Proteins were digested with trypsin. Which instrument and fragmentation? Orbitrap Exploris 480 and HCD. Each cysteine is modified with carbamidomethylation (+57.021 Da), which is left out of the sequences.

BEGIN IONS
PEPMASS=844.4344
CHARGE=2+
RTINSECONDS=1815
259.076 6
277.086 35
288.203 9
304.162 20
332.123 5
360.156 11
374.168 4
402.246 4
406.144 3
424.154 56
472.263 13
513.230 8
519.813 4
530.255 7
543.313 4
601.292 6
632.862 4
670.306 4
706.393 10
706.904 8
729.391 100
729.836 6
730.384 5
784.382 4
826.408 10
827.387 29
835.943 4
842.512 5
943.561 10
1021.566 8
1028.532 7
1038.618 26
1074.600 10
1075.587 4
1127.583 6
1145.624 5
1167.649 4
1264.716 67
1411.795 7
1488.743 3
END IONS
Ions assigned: b2-H2O 259.08; b2 277.09; b3-CH4SO 360.16; internal-EFP 374.17; b3-H2O 406.14; b3 424.15; y10 2+ 519.81; y5 543.31; y12 2+ 632.86; y13 2+ 706.39; y10 1038.62; y12 1264.72; y13 1411.80
What it could be:
1) M[Oxidation]EFPEPVISVAVEPK - 0.90
Elemental formula: C77H122N16O24S; Calculated mass: 1686.8539 Da; Cleavages seen: 4 of 14; Neutral mass: 1686.854 Da; Residues whose order the peaks leave open: M1-E2, P4-E5, P6-V10, A11-K15
Apparently also in the isolation window: VVNDNAMVTELVLNR [z=2] - y3 402.25; y8 943.56; y9 1074.60; y13 1488.74